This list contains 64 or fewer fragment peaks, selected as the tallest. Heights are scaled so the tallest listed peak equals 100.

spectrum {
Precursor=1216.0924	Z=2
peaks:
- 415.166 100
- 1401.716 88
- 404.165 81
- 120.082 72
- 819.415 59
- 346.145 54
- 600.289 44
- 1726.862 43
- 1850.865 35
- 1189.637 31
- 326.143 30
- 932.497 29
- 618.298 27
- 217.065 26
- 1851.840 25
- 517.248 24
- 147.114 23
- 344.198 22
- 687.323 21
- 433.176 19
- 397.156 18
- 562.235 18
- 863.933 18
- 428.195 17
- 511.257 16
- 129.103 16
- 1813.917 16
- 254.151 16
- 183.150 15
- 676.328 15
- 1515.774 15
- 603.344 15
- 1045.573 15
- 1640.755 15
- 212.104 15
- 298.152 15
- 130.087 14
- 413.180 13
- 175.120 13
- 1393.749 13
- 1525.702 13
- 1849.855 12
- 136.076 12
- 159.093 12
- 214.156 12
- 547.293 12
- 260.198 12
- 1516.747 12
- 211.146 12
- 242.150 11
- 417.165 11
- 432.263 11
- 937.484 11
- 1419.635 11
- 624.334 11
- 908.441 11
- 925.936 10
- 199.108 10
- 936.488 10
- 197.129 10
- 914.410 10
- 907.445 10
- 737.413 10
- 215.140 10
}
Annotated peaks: {"immonium F": 120.082, "y1-18": 129.103, "y1-17": 130.087, "y1": 147.114, "int LT-18": 197.129, "int PN": 212.104, "int LT": 215.140, "y2": 260.198, "b3": 404.165, "int SPNN": 413.180, "b4": 517.248, "b5-18": 600.289, "y5": 603.344, "b5": 618.298, "b6-18": 687.323, "y7": 819.415, "y16^2+": 863.933, "y17^2+": 907.445, "y8": 932.497, "y9": 1045.573, "y11": 1189.637, "y13": 1401.716, "y14": 1515.774, "y16": 1726.862, "y17": 1813.917}
Top candidate: C(pyrocam)IFLTSPNNPDGSIISEDDLLK
Assignment confidence: 70%
Runners-up: another sequence or form - 30%

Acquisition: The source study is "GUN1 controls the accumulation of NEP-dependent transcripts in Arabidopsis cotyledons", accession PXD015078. Species: Arabidopsis thaliana. Sample conditions: strain: Col-0; genotype: wild type; material: seedlings (cotyledons); treatment: none (no lincomycin); time: 6 days after sowing; extract: soluble protein fraction. The digest was prepared with trypsin. The data come from Q Exactive.